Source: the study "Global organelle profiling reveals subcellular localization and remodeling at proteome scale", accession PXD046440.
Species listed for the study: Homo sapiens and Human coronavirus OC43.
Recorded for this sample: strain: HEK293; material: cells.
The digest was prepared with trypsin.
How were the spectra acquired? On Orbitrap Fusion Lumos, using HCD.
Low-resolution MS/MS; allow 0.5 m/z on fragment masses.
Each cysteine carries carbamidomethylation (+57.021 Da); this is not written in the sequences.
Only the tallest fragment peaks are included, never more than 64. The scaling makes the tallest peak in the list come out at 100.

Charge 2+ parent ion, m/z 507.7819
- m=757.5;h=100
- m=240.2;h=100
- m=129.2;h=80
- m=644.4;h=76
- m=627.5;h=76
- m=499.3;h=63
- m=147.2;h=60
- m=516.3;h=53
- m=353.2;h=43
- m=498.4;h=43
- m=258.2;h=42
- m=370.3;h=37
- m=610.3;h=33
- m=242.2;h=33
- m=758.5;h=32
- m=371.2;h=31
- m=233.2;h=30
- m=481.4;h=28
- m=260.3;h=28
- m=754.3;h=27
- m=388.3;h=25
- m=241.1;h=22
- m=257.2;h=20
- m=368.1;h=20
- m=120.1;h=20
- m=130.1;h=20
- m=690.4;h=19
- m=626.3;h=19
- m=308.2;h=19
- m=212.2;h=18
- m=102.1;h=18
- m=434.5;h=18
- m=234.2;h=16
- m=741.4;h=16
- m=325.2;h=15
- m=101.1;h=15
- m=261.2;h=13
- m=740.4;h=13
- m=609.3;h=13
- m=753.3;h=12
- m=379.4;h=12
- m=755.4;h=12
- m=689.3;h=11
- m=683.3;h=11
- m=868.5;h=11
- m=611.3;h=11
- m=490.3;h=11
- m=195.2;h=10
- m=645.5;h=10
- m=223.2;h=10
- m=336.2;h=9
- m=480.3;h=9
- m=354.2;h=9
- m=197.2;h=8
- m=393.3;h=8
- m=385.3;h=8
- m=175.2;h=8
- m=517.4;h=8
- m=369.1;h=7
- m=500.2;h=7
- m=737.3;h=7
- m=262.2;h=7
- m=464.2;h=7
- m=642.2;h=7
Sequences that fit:
1) EQLQQQLK - 99%
PTMs: none; Formula: C43H75N13O15; Calculated mass: 1013.5506 Da; Precursor mass error: -1.3 ppm; Bond coverage: 6 of 7; Protein: Pleckstrin homology-like domain family B member 2 (PHLDB2, Q86SQ0)
Annotation: 102.1 = a1, 129.2 = y1-H2O, 147.2 = y1, 240.2 = b2-H2O, 242.2 = y2-H2O, 258.2 = b2, 260.3 = y2, 353.2 = b3-H2O, 370.3 = y3-H2O, 379.4 = y6++, 388.3 = y3, 481.4 = b4-H2O, 516.3 = y4, 517.4 = y4 isotope, 609.3 = b5-H2O, 610.3 = b5-NH3, 611.3 = b5-NH3 isotope, 627.5 = b5, 644.4 = y5, 645.5 = y5 isotope, 737.3 = b6-H2O, 757.5 = y6, 758.5 = y6 isotope, 868.5 = b7